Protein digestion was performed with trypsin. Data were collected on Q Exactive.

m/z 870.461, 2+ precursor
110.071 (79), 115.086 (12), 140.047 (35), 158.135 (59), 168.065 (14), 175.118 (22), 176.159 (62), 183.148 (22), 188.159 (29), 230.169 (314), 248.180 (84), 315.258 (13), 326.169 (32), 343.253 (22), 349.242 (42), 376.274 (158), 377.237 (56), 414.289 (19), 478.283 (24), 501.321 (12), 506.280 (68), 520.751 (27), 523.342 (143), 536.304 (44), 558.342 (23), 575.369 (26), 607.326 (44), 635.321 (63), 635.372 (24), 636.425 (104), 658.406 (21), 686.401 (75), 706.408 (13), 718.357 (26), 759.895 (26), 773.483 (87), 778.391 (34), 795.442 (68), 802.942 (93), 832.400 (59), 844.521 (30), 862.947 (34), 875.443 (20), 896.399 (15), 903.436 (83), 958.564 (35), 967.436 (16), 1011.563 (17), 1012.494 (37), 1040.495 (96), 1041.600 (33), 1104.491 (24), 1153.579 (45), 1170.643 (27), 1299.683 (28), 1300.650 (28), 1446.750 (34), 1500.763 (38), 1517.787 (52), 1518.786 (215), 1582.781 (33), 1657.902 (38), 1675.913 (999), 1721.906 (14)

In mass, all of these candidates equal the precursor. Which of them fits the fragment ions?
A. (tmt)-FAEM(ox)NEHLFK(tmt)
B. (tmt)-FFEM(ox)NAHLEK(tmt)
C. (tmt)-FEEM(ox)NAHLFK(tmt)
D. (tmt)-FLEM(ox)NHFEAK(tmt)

Answer: C

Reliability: 99%
Ion assignments: 230.17 = intact tag, 376.27 = y1, 523.34 = y2, 636.43 = y3, 1040.50 = b7-CH4SO, 773.48 = y4, 903.44 = b6-CH4SO, 110.07 = immonium H, 506.28 = b2, 635.32 = b3, 832.40 = b5-CH4SO, 377.24 = b1, 1153.58 = b8-CH4SO, 607.33 = a3, 349.24 = a1, 958.56 = y6, 1041.60 = y7-CH4SO, 844.52 = y5, 1299.68 = y9-CH4SO, 1300.65 = b9-CH4SO, 1170.64 = y8-CH4SO, 718.36 = b4-CH4SO, 1104.49 = b7, 478.28 = a2, 967.44 = b6, 896.40 = b5